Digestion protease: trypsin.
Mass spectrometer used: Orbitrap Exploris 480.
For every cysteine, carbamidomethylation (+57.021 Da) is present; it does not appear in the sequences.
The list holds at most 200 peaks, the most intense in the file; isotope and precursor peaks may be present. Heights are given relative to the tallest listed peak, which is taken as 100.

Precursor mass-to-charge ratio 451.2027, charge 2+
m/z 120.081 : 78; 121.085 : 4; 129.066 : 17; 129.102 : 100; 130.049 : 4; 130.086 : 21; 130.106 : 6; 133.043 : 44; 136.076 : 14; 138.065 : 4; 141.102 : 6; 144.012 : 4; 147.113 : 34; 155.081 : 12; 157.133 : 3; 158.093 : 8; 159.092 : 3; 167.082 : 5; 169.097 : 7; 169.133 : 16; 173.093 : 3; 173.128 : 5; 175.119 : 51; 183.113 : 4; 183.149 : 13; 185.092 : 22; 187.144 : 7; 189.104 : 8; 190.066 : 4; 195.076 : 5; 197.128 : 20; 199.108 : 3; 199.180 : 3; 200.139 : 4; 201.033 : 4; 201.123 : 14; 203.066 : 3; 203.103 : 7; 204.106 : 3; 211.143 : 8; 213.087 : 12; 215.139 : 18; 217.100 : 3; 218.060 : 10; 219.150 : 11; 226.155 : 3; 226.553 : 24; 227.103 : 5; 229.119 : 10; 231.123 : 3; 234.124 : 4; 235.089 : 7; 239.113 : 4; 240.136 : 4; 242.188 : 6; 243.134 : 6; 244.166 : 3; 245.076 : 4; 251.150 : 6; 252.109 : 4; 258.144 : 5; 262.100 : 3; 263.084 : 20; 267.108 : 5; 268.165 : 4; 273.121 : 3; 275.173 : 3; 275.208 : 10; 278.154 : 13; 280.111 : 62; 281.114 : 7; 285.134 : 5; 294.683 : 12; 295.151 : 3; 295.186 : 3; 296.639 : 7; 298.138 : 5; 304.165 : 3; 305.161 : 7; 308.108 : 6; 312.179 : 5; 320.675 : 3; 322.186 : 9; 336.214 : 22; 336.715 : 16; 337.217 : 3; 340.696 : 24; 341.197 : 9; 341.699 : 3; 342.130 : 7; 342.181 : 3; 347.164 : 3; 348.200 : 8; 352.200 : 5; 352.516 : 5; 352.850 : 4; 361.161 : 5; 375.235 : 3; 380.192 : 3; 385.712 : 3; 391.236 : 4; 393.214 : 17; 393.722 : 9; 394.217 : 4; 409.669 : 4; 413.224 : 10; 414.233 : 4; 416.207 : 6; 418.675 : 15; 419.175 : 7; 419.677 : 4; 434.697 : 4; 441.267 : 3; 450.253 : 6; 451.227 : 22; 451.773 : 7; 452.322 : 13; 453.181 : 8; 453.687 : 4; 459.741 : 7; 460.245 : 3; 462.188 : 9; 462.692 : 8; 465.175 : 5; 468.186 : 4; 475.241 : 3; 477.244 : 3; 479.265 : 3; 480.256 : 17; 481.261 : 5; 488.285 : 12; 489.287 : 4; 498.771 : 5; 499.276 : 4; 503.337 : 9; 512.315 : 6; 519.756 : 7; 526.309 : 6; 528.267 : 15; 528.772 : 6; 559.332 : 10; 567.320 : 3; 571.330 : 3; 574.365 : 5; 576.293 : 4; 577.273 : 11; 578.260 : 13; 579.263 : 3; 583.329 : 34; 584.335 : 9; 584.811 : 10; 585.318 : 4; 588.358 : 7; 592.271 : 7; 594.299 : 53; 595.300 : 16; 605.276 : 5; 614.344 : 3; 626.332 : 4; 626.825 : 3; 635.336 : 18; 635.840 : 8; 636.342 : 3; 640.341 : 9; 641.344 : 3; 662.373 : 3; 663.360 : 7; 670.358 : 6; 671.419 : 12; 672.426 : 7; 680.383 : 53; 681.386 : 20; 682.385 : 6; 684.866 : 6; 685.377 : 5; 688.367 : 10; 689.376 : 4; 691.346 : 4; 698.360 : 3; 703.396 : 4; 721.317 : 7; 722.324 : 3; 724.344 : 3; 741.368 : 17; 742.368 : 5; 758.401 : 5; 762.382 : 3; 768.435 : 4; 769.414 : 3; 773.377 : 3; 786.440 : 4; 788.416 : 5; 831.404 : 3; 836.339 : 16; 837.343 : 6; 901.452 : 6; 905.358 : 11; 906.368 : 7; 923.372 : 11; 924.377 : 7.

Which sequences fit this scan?
CFNSAFR (confidence 0.95)

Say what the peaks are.
immonium F (120.081), immonium F 13C (121.085), a1 (133.043), y1-NH3 (158.093), y1 (175.119), NSA internal (273.121), a2 (280.111), a2 13C (281.114), y2-NH3 (305.161), b2 (308.108), y2 (322.186), y4 (480.256), y4 13C (481.261), y5-H2O (576.293), y5-NH3 (577.273), y5 (594.299), y5 13C (595.300), y6-NH3 (724.344), y6 (741.368), y6 13C (742.368)

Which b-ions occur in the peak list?
b2.

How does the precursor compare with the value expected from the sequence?
The calculated m/z equals 451.2029; accordingly, the error equals -0.4 ppm.

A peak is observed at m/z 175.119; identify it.
m/z 175.119 = y1; the last residue (R), charge 1+.

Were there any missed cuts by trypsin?
No.